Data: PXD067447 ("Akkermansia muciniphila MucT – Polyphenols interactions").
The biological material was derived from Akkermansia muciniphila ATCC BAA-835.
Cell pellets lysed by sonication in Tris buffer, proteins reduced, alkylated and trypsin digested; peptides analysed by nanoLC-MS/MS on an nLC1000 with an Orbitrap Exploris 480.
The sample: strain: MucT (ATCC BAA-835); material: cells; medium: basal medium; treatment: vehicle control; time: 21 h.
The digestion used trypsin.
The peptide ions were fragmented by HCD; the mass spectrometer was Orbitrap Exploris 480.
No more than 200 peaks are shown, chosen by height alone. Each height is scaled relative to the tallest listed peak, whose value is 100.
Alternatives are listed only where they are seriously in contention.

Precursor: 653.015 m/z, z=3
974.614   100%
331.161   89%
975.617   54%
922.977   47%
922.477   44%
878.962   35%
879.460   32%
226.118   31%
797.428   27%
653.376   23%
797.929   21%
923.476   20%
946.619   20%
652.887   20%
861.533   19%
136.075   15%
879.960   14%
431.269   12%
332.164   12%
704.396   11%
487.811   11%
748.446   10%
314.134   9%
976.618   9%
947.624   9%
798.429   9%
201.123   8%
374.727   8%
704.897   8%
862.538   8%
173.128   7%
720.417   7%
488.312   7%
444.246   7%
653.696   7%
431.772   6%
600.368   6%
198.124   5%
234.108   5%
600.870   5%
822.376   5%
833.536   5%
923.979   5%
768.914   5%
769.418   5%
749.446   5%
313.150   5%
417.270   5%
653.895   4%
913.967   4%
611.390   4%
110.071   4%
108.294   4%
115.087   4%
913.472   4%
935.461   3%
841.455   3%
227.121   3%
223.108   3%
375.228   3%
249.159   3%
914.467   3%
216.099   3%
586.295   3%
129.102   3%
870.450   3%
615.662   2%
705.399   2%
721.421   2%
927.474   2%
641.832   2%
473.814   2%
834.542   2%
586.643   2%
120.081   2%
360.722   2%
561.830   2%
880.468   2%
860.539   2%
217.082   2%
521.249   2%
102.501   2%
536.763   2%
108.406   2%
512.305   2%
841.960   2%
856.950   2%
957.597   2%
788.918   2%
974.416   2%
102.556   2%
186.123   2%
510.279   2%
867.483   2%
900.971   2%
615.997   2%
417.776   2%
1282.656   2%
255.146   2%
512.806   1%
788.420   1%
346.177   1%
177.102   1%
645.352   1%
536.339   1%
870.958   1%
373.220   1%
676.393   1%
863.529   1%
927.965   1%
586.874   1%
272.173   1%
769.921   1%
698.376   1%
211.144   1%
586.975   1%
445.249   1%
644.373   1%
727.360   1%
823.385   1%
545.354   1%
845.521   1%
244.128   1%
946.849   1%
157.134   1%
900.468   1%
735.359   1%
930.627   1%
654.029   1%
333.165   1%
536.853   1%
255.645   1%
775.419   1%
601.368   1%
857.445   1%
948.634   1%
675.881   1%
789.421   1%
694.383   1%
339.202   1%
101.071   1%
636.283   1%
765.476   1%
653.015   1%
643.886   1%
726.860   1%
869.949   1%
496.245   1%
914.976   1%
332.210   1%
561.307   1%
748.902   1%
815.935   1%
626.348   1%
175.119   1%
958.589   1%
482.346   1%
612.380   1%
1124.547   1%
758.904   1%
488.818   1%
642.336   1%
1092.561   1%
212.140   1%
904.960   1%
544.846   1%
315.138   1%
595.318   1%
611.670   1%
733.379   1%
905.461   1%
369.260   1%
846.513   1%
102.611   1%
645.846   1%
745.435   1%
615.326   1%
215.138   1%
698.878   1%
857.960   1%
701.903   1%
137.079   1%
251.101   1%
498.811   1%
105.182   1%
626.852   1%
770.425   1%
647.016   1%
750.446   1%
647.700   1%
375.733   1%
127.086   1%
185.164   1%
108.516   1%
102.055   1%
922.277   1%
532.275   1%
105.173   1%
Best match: ISYGEGVERVFPLHTPR (high)
Modifications: none
Theoretical neutral mass: 1956.0217 Da
Bonds covered: 15 of 16
Precursor neutral mass: 1956.023 Da
Annotated peaks:
y16(2+)+i 922.977
y16(2+) 922.477
y15(2+) 878.962
y15(2+)+i 879.460
y14(2+) 797.428
y14(2+)+i 797.929
y16(2+)+2i 923.476
Imm-Y 136.075
y15(2+)+2i 879.960
y12(2+) 704.396
y14(2+)+2i 798.429
b2 201.123
y12(2+)+i 704.897
a2 173.128
y6 720.417
y16(2+)+3i 923.979
y13(2+) 768.914
y13(2+)+i 769.418
y16-17(2+) 913.967
Imm-H 110.071
y16-18(2+) 913.472
y16-17(2+)+i 914.467
y15-17(2+) 870.450
y12(2+)+2i 705.399
y6+i 721.421
Imm-F 120.081
y9(2+) 561.830
y15(2+)+3i 880.468
y14-17(2+) 788.918
y4 510.279
y7 867.483
y2-17 255.146
y14-18(2+) 788.420
b3-18 346.177
y15-17(2+)+i 870.958
y3 373.220
y2 272.173
y13(2+)+2i 769.921
y11(2+) 675.881
y14-17(2+)+i 789.421
prec(3+) 653.015
y15-18(2+) 869.949
b9(2+) 496.245
y16-17(2+)+2i 914.976
y10(2+) 626.348
y1 175.119
Imm-Y+i 137.079
y10(2+)+i 626.852
y13(2+)+3i 770.425
prec-18(3+) 647.016
Imm-E 102.055
Probably co-isolated: VLRIEHLLPQS/2 at m/z 652.89, with y2 234.108, y3 331.161, b3 369.260, y4 444.246, b4 482.346, b5 611.390, y6 694.383, b6 748.446, b7 861.533, b8 974.614